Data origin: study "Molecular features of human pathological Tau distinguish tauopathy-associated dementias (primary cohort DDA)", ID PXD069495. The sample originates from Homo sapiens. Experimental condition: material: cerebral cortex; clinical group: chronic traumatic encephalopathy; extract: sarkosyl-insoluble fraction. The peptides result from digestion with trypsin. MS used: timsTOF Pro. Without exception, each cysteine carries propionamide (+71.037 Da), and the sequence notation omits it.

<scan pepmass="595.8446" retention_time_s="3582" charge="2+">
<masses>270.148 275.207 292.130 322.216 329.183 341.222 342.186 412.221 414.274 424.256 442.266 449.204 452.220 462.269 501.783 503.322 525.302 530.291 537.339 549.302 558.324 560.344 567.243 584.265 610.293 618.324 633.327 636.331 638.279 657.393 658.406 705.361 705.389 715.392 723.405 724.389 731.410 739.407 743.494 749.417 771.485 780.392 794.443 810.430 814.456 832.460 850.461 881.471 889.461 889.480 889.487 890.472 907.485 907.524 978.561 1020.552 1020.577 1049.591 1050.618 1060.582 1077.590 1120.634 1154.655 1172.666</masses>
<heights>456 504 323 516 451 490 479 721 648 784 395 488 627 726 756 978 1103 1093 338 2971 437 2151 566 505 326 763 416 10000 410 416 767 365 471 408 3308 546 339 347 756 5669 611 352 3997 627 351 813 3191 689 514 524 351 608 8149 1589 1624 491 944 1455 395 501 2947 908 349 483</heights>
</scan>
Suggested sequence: LGLGTLSSSLSR
Posterior probability: 0.99
Alternatives: nothing close
PTMs: none
Elemental formula: C50H91N15O18
Calculated monoisotopic mass: 1189.6667 Da
Precursor error: +6.7 ppm
Explained intensity: 56%
Bonds covered: 8 of 11
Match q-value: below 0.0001
Source protein: Myotubularin-related protein 5 (SBF1, O95248)
Residues: 1134-1145
Organism: Homo sapiens
Precursor neutral mass: 1189.675 Da
Order not shown by the fragments: S9-R12
Fragment annotation: y4 (462.269) | y5 (549.302) | y6 (636.331) | y7 (749.417) | y8 (850.461) | y9 (907.485) | y10 (1020.577) | y11 (1077.590) | b4 (341.222) | b5 (442.266) | y6-H2O (618.324) | y7-H2O (731.410) | y8-H2O (832.460) | y9-H2O (889.480) | y9-NH3 (890.472) | y10-H2O(2+) (501.783) | y11-H2O(2+) (530.291) | b5-H2O (424.256) | b6-H2O (537.339) | a5 (414.274) | int(GLGT) (329.183)